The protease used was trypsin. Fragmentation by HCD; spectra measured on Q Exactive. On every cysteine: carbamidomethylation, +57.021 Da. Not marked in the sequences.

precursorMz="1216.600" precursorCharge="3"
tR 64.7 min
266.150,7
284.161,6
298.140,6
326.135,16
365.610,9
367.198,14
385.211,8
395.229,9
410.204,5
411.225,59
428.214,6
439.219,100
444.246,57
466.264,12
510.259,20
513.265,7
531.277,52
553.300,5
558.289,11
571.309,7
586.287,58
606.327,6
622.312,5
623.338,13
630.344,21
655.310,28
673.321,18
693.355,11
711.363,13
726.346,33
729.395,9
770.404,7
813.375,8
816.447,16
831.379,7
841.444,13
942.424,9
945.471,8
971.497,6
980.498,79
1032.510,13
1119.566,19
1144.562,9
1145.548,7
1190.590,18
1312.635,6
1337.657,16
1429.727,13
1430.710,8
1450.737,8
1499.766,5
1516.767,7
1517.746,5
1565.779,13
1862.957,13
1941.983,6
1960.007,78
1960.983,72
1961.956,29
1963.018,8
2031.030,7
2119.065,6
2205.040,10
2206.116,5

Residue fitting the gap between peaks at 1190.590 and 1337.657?
The spacing of 147.067 matches phenylalanine (F), whose residue mass is 147.068.

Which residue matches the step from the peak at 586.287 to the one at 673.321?
The gap amounts to 87.034; the matching residue is serine (S) at residue mass 87.032.

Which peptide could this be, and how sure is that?
(pyro)-QVDLFSASEPSVTVSSAPPTVDLFASSESVVSPEAK (confidence 99%)

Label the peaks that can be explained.
266.150 is int(APP), 284.161 is int(PSV), 298.140 is a3+, 326.135 is b3+, 367.198 is int(APPT), 385.211 is int(PSVT), 395.229 is int(PPTV), 411.225 is a4+, 439.219 is b4+, 444.246 is y4+, 510.259 is int(PPTVD), 513.265 is y5-H2O+, 531.277 is y5+, 558.289 is a5+, 571.309 is int(PSVTVS), 586.287 is b5+, 623.338 is int(PPTVDL), 630.344 is y6+, 655.310 is b6-H2O+, 673.321 is b6+, 726.346 is b7-H2O+, 813.375 is b8-H2O+, 816.447 is y8+, 831.379 is b8+, 942.424 is b9-H2O+, 971.497 is y19-H2O++, 980.498 is y19++, 1032.510 is y10+, 1119.566 is y11+, 1190.590 is y12+, 1337.657 is y13+, 1450.737 is y14+, 1565.779 is y15+, 1862.957 is y18+, 1941.983 is y19-H2O+, 1960.007 is y19+, 2031.030 is y20+

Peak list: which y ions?
y4, y5, y6, y8, y10, y11, y12, y13, y14, y15, y18, y19 and y20.

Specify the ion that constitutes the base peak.
The ion observed at m/z 439.219 is b4+. It represents the first 4 residues (QVDL), charge 1+.

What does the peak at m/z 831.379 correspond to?
m/z 831.379 is assigned as b8+, that is, the first 8 residues (QVDLFSAS), charge 1+.

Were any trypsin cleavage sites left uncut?
No missed cleavages.